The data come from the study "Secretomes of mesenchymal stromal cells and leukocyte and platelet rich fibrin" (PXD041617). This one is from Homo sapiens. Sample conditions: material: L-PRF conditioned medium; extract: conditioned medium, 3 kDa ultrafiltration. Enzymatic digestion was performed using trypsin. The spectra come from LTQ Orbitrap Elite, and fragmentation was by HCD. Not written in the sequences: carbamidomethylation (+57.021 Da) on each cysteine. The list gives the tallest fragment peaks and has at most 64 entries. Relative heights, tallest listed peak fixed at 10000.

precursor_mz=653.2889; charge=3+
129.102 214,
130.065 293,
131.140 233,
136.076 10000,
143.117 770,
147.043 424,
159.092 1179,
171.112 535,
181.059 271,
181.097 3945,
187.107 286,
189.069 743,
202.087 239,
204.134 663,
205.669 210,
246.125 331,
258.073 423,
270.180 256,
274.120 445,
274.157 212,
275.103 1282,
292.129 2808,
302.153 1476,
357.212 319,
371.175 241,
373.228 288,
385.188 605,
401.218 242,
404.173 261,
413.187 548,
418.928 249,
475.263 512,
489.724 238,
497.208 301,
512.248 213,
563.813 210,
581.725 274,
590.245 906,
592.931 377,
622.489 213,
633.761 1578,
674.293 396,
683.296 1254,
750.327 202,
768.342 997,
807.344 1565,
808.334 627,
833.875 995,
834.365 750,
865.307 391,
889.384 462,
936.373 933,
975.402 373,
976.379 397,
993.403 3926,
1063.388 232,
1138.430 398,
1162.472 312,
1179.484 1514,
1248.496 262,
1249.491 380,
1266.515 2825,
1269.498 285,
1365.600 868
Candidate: YQMGIVSWGEGCDRDGK
ID confidence: 99%
Molecular formula: C82H124N24O28S2 | Calculated monoisotopic mass: 1956.8458 Da | Error: -0.5 ppm | Residues whose order the peaks leave open: Y1-Q2, G4-I5, C12-D13, R14-D15, G16-K17
Identified fragments:
129.10,y1-H2O
136.08,imm Y
143.12,int. GI-CO
159.09,imm W
171.11,int. GI
187.11,y2-NH3
189.07,int. MG
204.13,y2
270.18,int. GIV
274.12,b2-H2O
275.10,b2-NH3
292.13,b2
302.15,int. MGI
357.21,int. GIVS
404.17,y7++
475.26,y4
497.21,y9++
581.73,y10-NH3++
590.25,y10++
633.76,y11++
674.29,y12-H2O++
683.30,y12++
750.33,y6
768.34,y14++
807.34,y7
833.88,y15++
889.38,y16-NH3++
936.37,y8
975.40,y9-H2O
976.38,y9-NH3
993.40,y9
1162.47,y10-NH3
1179.48,y10
1248.50,y11-H2O
1249.49,y11-NH3
1266.52,y11
1365.60,y12